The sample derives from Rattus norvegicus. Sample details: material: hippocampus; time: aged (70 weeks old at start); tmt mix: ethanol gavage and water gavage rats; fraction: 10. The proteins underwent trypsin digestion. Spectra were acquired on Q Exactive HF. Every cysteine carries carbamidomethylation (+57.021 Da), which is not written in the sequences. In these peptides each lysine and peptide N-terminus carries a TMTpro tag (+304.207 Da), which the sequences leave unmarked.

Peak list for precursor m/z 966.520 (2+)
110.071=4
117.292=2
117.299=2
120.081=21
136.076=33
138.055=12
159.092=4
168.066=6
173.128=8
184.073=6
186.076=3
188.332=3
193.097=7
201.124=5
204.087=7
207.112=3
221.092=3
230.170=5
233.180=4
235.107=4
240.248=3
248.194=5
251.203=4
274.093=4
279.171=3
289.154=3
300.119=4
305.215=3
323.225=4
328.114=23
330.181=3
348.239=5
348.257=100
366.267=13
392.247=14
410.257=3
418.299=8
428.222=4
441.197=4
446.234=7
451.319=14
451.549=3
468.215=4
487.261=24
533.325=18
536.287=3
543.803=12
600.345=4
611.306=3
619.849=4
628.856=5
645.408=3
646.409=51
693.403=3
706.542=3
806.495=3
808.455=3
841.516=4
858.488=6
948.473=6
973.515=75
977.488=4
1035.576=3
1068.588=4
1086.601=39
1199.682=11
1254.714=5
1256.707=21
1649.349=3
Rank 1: LDLPDDLIGYFSLF (confidence 99%)
Modified residues: only the fixed ones
Calculated mass: 1931.0253 Da
Bond coverage: 9 of 13
Peptide ends: one end was not made by the enzyme
Marked peaks: {"y2": 279.171, "b1": 418.299, "b2": 533.325, "b3": 646.409, "b5": 858.488, "b6": 973.515, "b7": 1086.601, "b8": 1199.682, "b9": 1256.707, "b7-H2O": 1068.588, "int SL-CO": 173.128, "int GY-CO": 193.097, "int SL": 201.124, "int FS-CO": 207.112, "int GY": 221.092, "int FS": 235.107, "int PDD": 328.114, "int DLPD": 441.197, "int PDDLIG": 611.306, "imm F": 120.081, "imm Y": 136.076, "whole tag": 305.215}